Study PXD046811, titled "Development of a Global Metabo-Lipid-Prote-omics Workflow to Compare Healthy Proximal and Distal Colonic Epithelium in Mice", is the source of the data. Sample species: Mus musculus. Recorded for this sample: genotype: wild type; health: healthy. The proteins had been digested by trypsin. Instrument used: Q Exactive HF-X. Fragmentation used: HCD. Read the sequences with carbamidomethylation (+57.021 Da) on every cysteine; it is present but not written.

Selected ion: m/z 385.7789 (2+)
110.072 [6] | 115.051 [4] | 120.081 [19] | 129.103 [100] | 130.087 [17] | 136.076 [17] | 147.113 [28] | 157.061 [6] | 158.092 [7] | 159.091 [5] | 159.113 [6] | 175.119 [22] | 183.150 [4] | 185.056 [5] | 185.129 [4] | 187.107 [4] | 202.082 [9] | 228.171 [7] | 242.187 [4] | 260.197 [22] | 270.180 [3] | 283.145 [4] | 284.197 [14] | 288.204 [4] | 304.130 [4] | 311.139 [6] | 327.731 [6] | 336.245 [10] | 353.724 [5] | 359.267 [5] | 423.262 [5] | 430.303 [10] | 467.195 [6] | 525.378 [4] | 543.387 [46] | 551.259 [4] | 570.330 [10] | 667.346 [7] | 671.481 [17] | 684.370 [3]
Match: VKLAVLK 0.99
Mods: none; Theoretical neutral mass: 769.5426 Da; Precursor error: +0.9 ppm; Backbone bonds with an ion: 6 of 6; From protein: Ubiquitin-ribosomal protein eS31 fusion protein (Rps27a, P62983)
Peaks accounted for: 129.103 is y1-H2O, 543.387 is y5, 147.113 is y1, 260.197 is y2, 671.481 is y6, 130.087 is y1-NH3, 284.197 is LAV internal, 336.245 is y6++, 430.303 is y4, 228.171 is b2, 327.731 is y6-NH3++, 359.267 is y3, 242.187 is y2-H2O